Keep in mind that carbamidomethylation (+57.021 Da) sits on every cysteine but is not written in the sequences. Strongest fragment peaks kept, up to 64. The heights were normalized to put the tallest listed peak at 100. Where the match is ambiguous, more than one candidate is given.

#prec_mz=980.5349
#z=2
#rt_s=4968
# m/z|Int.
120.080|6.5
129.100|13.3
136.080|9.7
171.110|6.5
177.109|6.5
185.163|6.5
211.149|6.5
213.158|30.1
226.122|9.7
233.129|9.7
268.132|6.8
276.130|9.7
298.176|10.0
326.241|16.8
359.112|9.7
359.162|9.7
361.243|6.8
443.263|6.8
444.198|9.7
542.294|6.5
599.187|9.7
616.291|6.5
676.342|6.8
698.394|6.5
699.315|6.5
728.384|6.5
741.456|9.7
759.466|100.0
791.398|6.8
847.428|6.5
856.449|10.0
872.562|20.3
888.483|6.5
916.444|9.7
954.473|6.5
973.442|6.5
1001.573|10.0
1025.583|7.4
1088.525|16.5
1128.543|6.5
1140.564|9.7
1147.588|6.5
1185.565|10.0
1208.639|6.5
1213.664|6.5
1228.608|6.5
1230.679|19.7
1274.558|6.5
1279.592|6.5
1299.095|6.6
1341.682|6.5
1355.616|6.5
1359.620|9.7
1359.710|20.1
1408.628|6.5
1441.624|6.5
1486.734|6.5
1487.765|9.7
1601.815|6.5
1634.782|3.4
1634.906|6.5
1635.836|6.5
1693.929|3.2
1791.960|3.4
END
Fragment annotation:
120.08,F immonium
185.16,a2
213.16,b2
298.18,internal IPS
326.24,b3
361.24,y3
741.46,y7-H2O
759.47,y7
872.56,y8
1001.57,y9
1088.53,b9
1230.68,y11
1341.68,y12-H2O
1359.71,y12
1486.73,b13
1487.77,y13
Top candidate: VLIFQEDNEIPSTLLTK
Probability correct: 99%
Not ruled out: n/a
Mods: none
Elemental formula: C89H146N20O29
Mass error: -0.6 ppm
Cleavages seen: 10 of 16
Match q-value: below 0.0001
Observed mass: 1959.055 Da
Residues whose order the peaks leave open: V1-L2, D7-N8, P11-T13, L15-K17

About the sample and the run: The sample comes from Cyprinus carpio. The sample: material: skin mucus; treatment: non-exposed control; group: non-exposed control. The digestion used trypsin. Instrument used: TripleTOF 5600.